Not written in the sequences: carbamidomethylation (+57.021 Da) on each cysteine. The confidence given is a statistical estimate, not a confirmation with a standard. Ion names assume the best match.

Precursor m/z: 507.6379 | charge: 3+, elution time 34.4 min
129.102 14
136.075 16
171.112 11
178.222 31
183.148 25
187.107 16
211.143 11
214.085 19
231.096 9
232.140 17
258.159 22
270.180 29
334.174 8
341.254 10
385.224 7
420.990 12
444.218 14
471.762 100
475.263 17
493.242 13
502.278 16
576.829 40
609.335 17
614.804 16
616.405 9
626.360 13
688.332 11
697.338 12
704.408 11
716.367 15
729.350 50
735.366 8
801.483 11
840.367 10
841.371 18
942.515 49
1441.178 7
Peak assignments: 502.278 is y4, 942.515 is y8, 471.762 is y8++, 576.829 is y10++, 626.360 is y11++, 704.408 is y13++, 171.112 is b2, 270.180 is b3
Leading candidate: LGVVPIPTNKPMVR [0.90]
Modified residues: none
Molecular formula: C69H121N19O17S
Mass error: +0.7 ppm
Share of listed intensity explained: 38%
Neutral mass: 1519.892 Da

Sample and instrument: Biological source: Mycolicibacterium smegmatis. Protease: trypsin. The spectra come from Orbitrap Fusion Lumos, and fragmentation was by HCD.